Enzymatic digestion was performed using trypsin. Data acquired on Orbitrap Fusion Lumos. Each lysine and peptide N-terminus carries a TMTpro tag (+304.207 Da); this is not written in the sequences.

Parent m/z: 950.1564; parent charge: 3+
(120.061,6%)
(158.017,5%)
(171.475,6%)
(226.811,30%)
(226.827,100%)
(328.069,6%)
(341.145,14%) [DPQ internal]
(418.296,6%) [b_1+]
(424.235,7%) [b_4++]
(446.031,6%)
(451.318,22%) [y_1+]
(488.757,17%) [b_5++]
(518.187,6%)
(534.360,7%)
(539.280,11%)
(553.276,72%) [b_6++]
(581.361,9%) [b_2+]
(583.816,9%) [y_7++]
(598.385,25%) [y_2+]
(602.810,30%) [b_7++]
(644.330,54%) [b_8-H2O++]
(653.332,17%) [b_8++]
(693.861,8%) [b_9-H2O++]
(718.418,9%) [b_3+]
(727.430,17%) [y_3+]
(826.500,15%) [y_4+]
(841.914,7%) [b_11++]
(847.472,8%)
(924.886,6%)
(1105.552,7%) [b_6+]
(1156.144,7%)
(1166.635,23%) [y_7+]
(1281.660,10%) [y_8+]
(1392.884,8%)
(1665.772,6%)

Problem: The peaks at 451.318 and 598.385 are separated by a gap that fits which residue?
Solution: Taking the difference yields 147.067, in agreement with phenylalanine (F), residue mass 147.068.

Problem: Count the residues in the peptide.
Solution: Number of residues: 18.

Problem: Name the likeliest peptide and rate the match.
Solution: LYHEEEVTVYDPQDVEFK, near certain